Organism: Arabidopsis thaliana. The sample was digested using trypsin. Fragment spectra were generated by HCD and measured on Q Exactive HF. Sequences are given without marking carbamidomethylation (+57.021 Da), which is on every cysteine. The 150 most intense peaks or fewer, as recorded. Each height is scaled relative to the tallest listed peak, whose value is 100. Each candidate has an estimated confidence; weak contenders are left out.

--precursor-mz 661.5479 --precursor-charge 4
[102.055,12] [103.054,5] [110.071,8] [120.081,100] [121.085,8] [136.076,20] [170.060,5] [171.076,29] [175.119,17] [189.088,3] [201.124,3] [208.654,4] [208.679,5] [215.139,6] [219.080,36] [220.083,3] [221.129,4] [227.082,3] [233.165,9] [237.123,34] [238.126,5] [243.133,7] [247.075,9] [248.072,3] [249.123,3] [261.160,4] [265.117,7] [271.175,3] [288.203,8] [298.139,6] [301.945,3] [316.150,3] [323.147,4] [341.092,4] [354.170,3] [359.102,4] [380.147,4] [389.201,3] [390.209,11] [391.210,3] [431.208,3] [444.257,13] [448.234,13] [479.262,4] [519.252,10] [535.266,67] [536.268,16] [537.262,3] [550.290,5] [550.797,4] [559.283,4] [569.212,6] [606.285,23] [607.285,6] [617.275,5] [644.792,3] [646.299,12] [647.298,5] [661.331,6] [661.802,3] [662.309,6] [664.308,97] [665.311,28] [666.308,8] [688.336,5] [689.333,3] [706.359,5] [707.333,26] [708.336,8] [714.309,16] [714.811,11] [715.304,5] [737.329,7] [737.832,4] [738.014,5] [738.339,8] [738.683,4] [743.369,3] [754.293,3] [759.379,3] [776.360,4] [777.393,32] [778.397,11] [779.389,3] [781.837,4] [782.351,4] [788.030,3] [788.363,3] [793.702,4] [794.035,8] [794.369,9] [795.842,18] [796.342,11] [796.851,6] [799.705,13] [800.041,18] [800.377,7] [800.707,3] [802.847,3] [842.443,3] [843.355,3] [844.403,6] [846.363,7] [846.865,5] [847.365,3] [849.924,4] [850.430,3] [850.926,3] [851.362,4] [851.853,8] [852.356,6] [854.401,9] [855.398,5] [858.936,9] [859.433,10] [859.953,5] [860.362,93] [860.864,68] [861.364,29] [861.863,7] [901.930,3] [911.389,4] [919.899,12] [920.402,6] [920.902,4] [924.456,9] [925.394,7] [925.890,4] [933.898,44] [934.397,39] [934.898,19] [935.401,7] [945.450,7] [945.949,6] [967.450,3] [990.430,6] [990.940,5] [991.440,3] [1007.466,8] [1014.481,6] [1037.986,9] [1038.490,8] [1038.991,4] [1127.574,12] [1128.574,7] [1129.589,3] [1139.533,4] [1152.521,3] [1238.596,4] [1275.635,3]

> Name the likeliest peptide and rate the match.
DMANHGQSGERPFYEFLESCLR
Estimated confidence: 99%
Could also be: nothing close

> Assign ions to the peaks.
immonium E (102.055), immonium H (110.071), immonium F (120.081), immonium F isotope (121.085), immonium Y (136.076), y1 (175.119), int LE-CO (215.139), a2 (219.080), a2 isotope (220.083), int FL-CO (233.165), int LE (243.133), b2 (247.075), int SC (248.072), int FL (261.160), y2-NH3 (271.175), y2 (288.203), int ANH (323.147), y6++ (389.201), y3-NH3 (431.208), y3 (448.234), y4 (535.266), y4 isotope (536.268), b5 (569.212), y5-H2O (646.299), y5-H2O isotope (647.298), y5 (664.308), y5 isotope (665.311), b13++ (714.309), b13++ isotope (714.811), y18+++ (738.014), b7 (754.293), y6-H2O (759.379), y6 (777.393), y6 isotope (778.397), b14++ (795.842), b14++ isotope (796.342), b14++ 2nd isotope (796.851), y20+++ (799.705), y20+++ isotope (800.041), y20+++ 2nd isotope (800.377), y20+++ 3rd isotope (800.707), b15-H2O++ (851.362), b15-NH3++ (851.853), b15-NH3++ isotope (852.356), b15++ (860.362), b15++ isotope (860.864), b15++ 2nd isotope (861.364), b15++ 3rd isotope (861.863), y14++ (901.930), y7 (924.456), b16++ (933.898), b16++ isotope (934.397), b16++ 2nd isotope (934.898), b16++ 3rd isotope (935.401), y15++ (945.450), y15++ isotope (945.949), b17++ (990.430), b17++ isotope (990.940), b17++ 2nd isotope (991.440), y17++ (1037.986), y17++ isotope (1038.490), y17++ 2nd isotope (1038.991)

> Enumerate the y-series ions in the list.
y1, y2, y3, y4, y5, y6, y7, y14, y15, y17, y18 and y20.